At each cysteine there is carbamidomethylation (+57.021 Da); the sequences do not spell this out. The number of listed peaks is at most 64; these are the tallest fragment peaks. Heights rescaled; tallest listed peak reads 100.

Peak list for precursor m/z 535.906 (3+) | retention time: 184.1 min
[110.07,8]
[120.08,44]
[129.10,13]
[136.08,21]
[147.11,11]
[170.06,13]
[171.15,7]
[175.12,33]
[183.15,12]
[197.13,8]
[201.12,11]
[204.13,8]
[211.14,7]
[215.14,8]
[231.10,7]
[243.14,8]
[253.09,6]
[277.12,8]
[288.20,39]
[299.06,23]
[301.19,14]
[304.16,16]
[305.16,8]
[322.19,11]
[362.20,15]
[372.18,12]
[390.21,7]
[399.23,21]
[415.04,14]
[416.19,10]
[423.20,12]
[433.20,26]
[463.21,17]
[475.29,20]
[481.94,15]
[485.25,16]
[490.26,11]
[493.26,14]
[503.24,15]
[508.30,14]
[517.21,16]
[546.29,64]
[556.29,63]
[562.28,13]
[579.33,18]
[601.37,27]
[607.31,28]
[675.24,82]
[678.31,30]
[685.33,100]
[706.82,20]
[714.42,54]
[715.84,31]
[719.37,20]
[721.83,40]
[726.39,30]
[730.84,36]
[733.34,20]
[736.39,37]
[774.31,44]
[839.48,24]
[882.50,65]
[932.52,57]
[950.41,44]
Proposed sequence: DHGYSDVFEAYFR
Est. probability: 99%
Explained intensity: 28%; Backbone bonds with an ion: 8 of 12; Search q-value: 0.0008; Neutral mass: 1604.696 Da
Fragment matches:
H immonium	110.07
F immonium	120.08
Y immonium	136.08
y1	175.12
b2	253.09
y2-NH3	305.16
y2	322.19
y3	485.25
y4	556.29
b6	675.24
y5	685.33
b7	774.31

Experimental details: The study's record names Homo sapiens and Toxoplasma gondii RH. Recorded for this sample: strain: RH AP2XII-1 mAID / AP2XI-2 mAID; material: infected human foreskin fibroblast cells; genotype: AP2XII-1 and AP2XI-2 conditional double knockdown (auxin-inducible degron); treatment: indole-3-acetic acid (AP2 depletion); time: 48 h; medium: DMEM with 10% fetal bovine serum. The protease here was trypsin. Acquisition was done on Q Exactive HF.